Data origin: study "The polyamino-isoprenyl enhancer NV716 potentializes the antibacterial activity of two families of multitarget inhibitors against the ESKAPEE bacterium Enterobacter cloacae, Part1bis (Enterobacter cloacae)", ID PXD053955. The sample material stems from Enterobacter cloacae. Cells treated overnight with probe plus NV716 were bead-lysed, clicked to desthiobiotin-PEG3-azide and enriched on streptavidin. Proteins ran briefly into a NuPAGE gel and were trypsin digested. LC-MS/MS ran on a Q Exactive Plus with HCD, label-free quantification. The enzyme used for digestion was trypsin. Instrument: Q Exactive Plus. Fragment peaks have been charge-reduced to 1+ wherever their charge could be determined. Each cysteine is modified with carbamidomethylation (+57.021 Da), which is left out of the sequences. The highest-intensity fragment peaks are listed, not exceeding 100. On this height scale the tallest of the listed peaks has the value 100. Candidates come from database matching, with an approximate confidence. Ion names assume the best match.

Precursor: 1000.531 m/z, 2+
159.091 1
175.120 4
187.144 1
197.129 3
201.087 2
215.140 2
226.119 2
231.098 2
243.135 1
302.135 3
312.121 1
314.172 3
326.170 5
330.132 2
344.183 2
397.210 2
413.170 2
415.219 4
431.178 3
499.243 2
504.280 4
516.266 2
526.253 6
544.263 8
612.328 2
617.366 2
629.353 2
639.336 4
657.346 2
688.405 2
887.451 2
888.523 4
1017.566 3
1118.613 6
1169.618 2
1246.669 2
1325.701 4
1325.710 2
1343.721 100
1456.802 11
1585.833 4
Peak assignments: y1 at 175.120, y4 at 504.280, y5 at 617.366, y6 at 688.405, y8 at 888.523, y9 at 1017.566, y10 at 1118.613, y11 at 1246.669, y12 at 1343.721, y13 at 1456.802, y14 at 1585.833, b2 at 215.140, b3 at 344.183, b4 at 415.219, b5 at 544.263, b6 at 657.346, y12-H2O at 1325.710, b2-H2O at 197.129, b3-H2O at 326.170, b4-H2O at 397.210, b5-H2O at 526.253, b6-H2O at 639.336, a2 at 187.144, a5 at 516.266, a6 at 629.353, EA internal at 201.087, PQ internal at 226.119, TE internal at 231.098, EL internal at 243.135, TEA internal at 302.135, EAE-H2O internal at 312.121, AEL internal at 314.172, EAE internal at 330.132, TEAE internal at 431.178
Top hit: LTEAELPQTESLALTIDR
Posterior probability: 99%
Could also be: none found
Matched intensity: 93% | Bonds covered: 13 of 17 | Organism: Enterobacter cloacae | Neutral mass: 1999.047 Da | Residues the ladder does not order: L1-T2, S11-L12, T15-D17